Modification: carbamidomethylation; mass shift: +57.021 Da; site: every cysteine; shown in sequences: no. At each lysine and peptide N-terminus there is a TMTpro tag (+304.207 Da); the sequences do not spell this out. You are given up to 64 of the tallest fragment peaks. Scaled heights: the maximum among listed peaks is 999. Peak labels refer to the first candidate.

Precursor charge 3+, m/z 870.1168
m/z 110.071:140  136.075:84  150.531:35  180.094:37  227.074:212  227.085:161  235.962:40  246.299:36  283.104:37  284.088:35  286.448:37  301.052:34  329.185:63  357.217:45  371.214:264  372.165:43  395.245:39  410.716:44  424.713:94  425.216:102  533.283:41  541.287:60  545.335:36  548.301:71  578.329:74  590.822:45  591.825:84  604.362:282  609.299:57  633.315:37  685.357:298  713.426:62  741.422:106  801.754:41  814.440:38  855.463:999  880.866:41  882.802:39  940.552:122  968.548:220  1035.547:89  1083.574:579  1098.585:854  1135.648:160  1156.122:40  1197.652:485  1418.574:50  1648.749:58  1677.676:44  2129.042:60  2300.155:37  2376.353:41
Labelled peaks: 110.071 imm H, 136.075 imm Y, 424.713 b4^2, 425.216 b4^2 M+1, 548.301 b2, 609.299 y5, 685.357 b3, 1035.547 y9
Proposed peptide: DQHYVVQNGEVVIVDEFTGR
Estimated confidence: 90%
Molecular formula: C109[13C]7H179N29[15N]2O37; Error: +1.2 ppm; Precursor neutral mass: 2607.329 Da

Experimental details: The protein sample was treated with trypsin for digestion. Instrument = Orbitrap Exploris 480. Peaks come from MaxQuant's processed lists, in which most multiply charged fragments are given as 1+.